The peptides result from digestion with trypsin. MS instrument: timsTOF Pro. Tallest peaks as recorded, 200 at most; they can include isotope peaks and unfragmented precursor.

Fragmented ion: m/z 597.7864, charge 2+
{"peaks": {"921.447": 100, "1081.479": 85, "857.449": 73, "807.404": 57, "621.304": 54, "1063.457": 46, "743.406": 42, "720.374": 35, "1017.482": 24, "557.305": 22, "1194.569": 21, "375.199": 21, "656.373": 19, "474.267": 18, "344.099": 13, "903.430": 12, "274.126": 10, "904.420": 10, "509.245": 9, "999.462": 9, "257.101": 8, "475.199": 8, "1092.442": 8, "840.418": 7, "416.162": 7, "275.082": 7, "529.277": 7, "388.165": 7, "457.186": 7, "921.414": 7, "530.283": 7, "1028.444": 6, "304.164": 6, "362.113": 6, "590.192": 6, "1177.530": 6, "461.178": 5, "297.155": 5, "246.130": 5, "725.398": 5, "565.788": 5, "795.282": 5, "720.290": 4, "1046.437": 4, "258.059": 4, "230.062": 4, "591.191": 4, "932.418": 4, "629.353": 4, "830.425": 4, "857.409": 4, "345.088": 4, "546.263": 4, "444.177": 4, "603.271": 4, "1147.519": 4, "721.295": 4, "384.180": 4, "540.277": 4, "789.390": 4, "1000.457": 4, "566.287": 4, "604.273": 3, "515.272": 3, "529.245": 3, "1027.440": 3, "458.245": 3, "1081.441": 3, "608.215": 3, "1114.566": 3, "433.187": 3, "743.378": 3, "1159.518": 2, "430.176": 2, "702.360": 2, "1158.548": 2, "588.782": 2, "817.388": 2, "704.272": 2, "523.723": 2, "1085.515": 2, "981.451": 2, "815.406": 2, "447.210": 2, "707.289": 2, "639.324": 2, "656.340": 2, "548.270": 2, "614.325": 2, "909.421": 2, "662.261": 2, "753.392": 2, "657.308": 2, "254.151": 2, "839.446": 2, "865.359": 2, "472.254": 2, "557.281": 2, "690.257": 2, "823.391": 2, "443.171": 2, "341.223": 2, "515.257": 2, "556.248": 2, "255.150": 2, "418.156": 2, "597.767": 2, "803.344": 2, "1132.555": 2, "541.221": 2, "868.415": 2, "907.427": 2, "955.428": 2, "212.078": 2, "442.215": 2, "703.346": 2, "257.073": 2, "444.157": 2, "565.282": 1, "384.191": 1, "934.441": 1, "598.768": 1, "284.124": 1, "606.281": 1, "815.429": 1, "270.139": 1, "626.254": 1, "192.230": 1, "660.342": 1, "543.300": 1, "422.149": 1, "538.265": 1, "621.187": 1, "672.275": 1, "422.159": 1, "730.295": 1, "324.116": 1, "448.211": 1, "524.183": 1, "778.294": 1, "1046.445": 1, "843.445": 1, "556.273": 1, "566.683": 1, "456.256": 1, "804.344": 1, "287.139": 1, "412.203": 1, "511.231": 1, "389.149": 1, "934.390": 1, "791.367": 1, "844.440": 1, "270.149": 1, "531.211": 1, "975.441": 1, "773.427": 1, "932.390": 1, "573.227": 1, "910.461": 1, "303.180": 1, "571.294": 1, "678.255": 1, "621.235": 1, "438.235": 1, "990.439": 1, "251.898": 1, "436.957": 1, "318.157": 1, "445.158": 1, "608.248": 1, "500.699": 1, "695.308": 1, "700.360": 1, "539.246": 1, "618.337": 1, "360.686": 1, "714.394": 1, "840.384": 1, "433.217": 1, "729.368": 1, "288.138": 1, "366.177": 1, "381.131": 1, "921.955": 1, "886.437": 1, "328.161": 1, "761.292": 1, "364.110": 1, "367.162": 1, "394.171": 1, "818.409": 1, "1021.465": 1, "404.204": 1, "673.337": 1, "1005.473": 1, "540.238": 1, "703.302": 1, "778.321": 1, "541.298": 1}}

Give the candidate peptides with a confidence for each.
  IC[+57.0215]NSVM[+15.9949]VAER, very high

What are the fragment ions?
{"246.130": "a2", "274.126": "b2", "275.082": "internal C[+57.0215]N", "287.139": "y2-NH3", "304.164": "y2", "360.686": "y6^2", "362.113": "internal C[+57.0215]NS", "375.199": "y3", "388.165": "b3", "404.204": "y7^2", "456.256": "y4-H2O", "457.186": "b4-H2O", "474.267": "y4", "475.199": "b4", "557.305": "y5-CH4SO", "565.788": "prec-CH4SO^2", "566.287": "prec-CH4SO^2 iso1", "588.782": "prec-H2O^2", "621.304": "y5", "656.373": "y6-CH4SO", "657.308": "b6-CH4SO", "702.360": "y6-H2O", "703.346": "y6-NH3", "704.272": "b6-NH3", "720.374": "y6", "743.406": "y7-CH4SO", "789.390": "y7-H2O", "803.344": "b7-NH3", "804.344": "b7-NH3 iso1", "807.404": "y7", "857.449": "y8-CH4SO", "903.430": "y8-H2O", "904.420": "y8-NH3", "921.447": "y8", "1017.482": "y9-CH4SO", "1063.457": "y9-H2O", "1081.479": "y9", "1194.569": "prec"}
Likely also present: YEELQQTAGR/2 at m/z 597.79, with y3 303.180, b3 422.159, y6 660.342, y7 773.427